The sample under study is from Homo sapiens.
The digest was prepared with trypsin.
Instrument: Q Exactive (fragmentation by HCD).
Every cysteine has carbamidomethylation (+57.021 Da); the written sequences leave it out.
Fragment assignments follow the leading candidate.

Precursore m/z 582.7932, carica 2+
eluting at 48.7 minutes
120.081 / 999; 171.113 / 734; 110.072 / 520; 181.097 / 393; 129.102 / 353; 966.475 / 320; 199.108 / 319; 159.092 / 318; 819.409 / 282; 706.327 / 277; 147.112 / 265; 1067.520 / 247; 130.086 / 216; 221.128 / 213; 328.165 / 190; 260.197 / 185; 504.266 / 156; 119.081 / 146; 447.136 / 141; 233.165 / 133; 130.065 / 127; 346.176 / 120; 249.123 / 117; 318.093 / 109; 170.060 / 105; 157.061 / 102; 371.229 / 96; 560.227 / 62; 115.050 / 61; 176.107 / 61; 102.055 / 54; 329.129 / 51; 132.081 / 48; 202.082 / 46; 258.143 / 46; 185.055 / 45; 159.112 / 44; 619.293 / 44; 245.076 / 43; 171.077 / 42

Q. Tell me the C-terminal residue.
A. Lysine, written K.

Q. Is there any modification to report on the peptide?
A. Modifications to report: none.

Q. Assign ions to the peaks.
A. y1 = 147.11; y2 = 260.20; y4 = 504.27; y5 = 619.29; y6 = 706.33; y7 = 819.41; y8 = 966.48; y9 = 1067.52; b2 = 199.11; b3 = 346.18; y1-H2O = 129.10; y1-NH3 = 130.09; y3-H2O = 371.23; b2-H2O = 181.10; b3-H2O = 328.17; a2 = 171.11; TF-CO internal = 221.13; DE internal = 245.08; TF internal = 249.12; SDD internal = 318.09; SDDE internal = 447.14; E immonium = 102.06; F immonium = 120.08

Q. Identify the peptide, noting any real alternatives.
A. PTFLSDDELK
Reliability: very high, 99%